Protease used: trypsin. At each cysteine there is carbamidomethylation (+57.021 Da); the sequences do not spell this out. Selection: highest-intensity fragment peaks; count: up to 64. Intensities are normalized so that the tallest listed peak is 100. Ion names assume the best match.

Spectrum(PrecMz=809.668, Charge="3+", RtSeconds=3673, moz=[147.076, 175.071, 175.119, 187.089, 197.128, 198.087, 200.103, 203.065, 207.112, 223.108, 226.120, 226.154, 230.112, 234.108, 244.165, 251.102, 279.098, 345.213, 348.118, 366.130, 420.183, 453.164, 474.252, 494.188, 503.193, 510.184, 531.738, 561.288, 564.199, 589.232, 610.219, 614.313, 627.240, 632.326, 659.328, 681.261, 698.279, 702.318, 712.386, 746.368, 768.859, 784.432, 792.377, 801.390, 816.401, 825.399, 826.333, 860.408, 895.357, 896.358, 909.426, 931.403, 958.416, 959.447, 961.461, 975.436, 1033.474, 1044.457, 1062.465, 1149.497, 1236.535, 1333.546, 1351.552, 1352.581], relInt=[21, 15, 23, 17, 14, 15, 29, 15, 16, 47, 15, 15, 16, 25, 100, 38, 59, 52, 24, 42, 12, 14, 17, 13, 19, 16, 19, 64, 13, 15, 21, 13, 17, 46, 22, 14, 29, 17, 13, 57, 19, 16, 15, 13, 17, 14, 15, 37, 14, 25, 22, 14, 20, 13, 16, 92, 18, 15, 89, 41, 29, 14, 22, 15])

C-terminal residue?
Residue: lysine (K).

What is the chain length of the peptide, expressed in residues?
A total of 22 residues.

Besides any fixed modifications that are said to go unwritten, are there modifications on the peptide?
Yes. To be listed: deamidation on N14.

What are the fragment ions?
244.165 y_2 +PK, 345.213 y_3 +T, 474.252 y_4 +E, 561.288 y_5 +S, 632.326 y_6 +A, 746.368 y_7 +N, 860.408 y_8 +N, 975.436 y_9 +N[Deamidated], 1062.465 y_10 +S, 531.738 y_10²⁺, 1149.497 y_11 +S, 1236.535 y_12 +S, 1351.552 y_13 +D, 279.098 b_2 +YD, 366.130 b_3 +S, 627.240 b_5 +FN, 698.279 b_6 +A, 826.333 b_7 +Q, 226.154 y_2-H2O, 614.313 y_6-H2O, 958.416 y_9-NH3, 1044.457 y_10-H2O, 1333.546 y_13-H2O, 348.118 b_3-H2O, 610.219 b_5-NH3, 895.357 b_8-H2O, 251.102 a_2, 147.076 int(SS-CO), 175.071 int(SS), 200.103 int(AQ), 203.065 int(DS), 453.164 int(SYDS), 494.188 int(QSYD)

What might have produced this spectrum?
YDSFNAQSYDSSSN[Deamidated]NNASETPK
Est. probability: 95%
Also possible: nothing close

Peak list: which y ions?
y2, y3, y4, y5, y6, y7, y8, y9, y10, y11, y12 and y13.

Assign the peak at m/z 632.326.
m/z 632.326 is labelled y_6, which refers to the last 6 residues (ASETPK), charge 1+.

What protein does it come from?
Calcium-binding EF hand family protein (AN1_LOCUS2300, A0A654ECX6), residues 1173 to 1194 (shared; other genes: 4).

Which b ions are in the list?
b2, b3, b5, b6 and b7.